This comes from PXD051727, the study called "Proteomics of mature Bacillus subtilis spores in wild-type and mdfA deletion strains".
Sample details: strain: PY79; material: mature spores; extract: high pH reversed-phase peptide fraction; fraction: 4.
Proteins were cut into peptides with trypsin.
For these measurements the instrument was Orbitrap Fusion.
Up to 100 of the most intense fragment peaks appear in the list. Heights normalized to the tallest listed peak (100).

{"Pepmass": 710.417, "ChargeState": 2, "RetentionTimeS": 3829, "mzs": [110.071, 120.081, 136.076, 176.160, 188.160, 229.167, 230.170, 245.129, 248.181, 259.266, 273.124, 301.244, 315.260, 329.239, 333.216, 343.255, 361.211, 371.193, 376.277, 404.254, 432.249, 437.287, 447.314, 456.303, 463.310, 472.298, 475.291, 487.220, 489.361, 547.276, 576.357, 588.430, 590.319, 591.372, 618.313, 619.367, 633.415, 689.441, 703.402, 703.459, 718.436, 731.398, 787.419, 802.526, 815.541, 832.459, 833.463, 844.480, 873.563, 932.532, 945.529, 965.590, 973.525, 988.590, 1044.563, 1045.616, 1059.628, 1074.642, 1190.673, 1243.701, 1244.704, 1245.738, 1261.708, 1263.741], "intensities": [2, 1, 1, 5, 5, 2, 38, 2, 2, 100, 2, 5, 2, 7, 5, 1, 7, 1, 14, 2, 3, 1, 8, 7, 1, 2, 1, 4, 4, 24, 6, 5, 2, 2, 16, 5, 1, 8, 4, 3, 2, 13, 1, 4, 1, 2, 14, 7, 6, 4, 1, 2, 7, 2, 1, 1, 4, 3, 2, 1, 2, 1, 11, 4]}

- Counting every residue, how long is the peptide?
  9 residues.

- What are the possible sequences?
  (+229.16)-MADAILEAK(+229.16) - 0.99

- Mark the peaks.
  230.170 is whole tag | 333.216 is a1 | 361.211 is b1 | 371.193 is internal-ADAI | 376.277 is y1 | 404.254 is a2 | 432.249 is b2 | 437.287 is y6++ | 447.314 is y2 | 547.276 is b3 | 576.357 is y3 | 590.319 is a4 | 618.313 is b4 | 689.441 is y4 | 703.402 is a5 | 731.398 is b5 | 802.526 is y5 | 844.480 is b6 | 873.563 is y6 | 945.529 is a7 | 973.525 is b7 | 988.590 is y7 | 1044.563 is b8 | 1059.628 is y8

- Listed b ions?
  b1, b2, b3, b4, b5, b6, b7 and b8.

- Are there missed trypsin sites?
  Missed sites: 0.